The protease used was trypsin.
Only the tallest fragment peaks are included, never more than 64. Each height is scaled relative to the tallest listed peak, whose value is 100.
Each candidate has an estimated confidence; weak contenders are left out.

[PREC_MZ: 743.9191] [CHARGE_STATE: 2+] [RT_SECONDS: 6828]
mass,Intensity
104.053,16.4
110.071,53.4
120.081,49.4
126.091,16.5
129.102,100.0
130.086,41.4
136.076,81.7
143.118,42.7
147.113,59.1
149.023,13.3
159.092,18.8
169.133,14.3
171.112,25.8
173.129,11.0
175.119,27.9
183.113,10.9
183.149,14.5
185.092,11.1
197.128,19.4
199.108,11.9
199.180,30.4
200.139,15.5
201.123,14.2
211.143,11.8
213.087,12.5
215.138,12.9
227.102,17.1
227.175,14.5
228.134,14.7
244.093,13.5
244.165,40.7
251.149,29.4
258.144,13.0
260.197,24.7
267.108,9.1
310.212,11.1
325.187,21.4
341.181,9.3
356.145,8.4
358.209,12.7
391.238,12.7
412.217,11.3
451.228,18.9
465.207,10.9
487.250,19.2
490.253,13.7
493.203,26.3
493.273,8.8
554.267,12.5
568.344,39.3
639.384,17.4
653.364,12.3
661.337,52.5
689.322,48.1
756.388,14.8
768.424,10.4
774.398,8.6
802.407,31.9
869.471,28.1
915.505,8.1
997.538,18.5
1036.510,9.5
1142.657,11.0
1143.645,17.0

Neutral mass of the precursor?
1485.824 Da. Working: subtract the proton mass 1.00728 from the m/z, then multiply by 2.

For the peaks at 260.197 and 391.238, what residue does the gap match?
The gap amounts to 131.041; the matching residue is methionine (M) at residue mass 131.040.

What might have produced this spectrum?
* KDTPSNLLQVMLK	99%

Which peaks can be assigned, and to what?
104.053 → immonium M
129.102 → y1-H2O
130.086 → y1-NH3
147.113 → y1
227.102 → b2-NH3
260.197 → y2
391.238 → y3
756.388 → b7
869.471 → b8
997.538 → b9
1142.657 → y10

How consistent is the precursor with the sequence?
+0.8 ppm, based on a calculated m/z of 743.9185.

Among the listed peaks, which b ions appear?
b7, b8 and b9.

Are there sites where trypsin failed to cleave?
Number missed: 1, directly after K1.